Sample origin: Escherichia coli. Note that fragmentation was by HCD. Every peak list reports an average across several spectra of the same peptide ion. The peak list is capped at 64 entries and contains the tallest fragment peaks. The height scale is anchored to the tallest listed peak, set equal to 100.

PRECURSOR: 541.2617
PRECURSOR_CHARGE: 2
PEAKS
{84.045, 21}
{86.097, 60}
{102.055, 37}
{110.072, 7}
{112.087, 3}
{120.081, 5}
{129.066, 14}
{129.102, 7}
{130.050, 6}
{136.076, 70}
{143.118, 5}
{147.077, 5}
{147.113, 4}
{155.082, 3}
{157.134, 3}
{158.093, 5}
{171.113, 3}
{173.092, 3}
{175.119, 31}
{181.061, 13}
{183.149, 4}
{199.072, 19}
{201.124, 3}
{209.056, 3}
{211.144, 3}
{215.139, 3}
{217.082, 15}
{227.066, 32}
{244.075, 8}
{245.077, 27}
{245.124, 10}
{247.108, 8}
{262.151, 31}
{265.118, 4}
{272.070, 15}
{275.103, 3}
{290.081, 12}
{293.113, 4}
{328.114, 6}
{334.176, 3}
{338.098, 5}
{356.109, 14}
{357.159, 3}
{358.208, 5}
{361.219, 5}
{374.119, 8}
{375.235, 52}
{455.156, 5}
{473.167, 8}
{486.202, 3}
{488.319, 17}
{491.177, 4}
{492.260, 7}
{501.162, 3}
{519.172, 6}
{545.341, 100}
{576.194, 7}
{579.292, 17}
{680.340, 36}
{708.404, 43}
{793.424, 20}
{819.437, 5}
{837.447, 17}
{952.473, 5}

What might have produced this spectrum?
{"EDEYGIISR": "99%"}

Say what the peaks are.
y_1 +R 175.119
y_2 +S 262.151
y_3 +I 375.235
y_4 +I 488.319
y_5 +G 545.341
y_6 +Y 708.404
y_7 +E 837.447
y_8 +D 952.473
b_2 +ED 245.077
b_3 +E 374.119
y_1-NH3 158.093
y_2-NH3 245.124
y_3-NH3 358.208
y_7-H2O 819.437
b_2-H2O 227.066
b_3-H2O 356.109
b_4-H2O 519.172
b_5-H2O 576.194
a_1 102.055
a_2 217.082
int(GI-CO) 143.118
int(GI) 171.113
int(IS) 201.124
int(EY-CO) 265.118
int(EY-H2O) 275.103
int(EY) 293.113
int(YGI) 334.176
imm(E-H2O) 84.045
imm(L/I) 86.097
imm(R-NH3) 112.087
imm(Y) 136.076

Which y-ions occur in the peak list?
y1, y2, y3, y4, y5, y6, y7 and y8.

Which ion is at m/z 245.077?
The ion observed at m/z 245.077 is b_2. It represents the first 2 residues (ED), charge 1+.

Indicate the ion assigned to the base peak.
m/z: 545.341 | Ion: y_5 | Description: the last 5 residues (GIISR), charge 1+